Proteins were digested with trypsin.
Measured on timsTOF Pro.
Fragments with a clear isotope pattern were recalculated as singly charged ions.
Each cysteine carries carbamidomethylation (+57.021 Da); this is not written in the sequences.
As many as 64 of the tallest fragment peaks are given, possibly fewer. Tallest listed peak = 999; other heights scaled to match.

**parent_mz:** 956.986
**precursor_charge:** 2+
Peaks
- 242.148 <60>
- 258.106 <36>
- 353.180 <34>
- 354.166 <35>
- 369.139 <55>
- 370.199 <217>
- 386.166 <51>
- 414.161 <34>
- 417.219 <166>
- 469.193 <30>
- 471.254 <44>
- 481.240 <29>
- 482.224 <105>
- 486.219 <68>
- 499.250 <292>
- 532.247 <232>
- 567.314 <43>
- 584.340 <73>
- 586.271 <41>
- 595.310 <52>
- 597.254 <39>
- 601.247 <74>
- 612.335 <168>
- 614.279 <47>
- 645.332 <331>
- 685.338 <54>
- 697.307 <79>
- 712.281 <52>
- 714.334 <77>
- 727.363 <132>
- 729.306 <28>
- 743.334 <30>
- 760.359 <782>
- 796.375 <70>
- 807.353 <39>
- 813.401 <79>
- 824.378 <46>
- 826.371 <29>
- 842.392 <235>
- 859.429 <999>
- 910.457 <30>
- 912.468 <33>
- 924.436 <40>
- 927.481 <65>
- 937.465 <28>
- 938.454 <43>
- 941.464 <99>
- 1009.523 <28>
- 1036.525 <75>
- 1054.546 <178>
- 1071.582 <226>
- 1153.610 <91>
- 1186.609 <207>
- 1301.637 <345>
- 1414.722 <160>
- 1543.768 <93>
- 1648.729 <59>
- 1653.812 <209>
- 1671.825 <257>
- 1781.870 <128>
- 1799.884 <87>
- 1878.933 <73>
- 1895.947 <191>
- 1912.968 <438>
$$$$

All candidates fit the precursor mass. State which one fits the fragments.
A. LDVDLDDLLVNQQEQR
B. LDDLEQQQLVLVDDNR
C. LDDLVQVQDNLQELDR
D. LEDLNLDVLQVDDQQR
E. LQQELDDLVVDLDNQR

E, i.e. LQQELDDLVVDLDNQR. The b and y ions that match come to 1 for A, 5 for B, 1 for C, 6 for D and 19 for E.

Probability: 0.99
Assigned peaks: 242.148 b2, 353.180 b3-NH3, 386.166 int. QQE, 417.219 y3, 471.254 a4, 481.240 b4-H2O, 482.224 b4-NH3, 486.219 int. QELD, 499.250 b4, 532.247 y4, 584.340 a5, 595.310 b5-NH3, 612.335 b5, 645.332 y5, 727.363 b6, 743.334 y6-NH3, 760.359 y6, 824.378 b7-H2O, 842.392 b7, 859.429 y7, 937.465 b8-H2O, 938.454 b8-NH3, 941.464 y8-NH3, 1036.525 b9-H2O, 1054.546 b9, 1071.582 y9, 1153.610 b10, 1186.609 y10, 1301.637 y11, 1414.722 y12, 1543.768 y13, 1653.812 y14-H2O, 1671.825 y14, 1781.870 y15-H2O, 1799.884 y15, 1912.968 precursor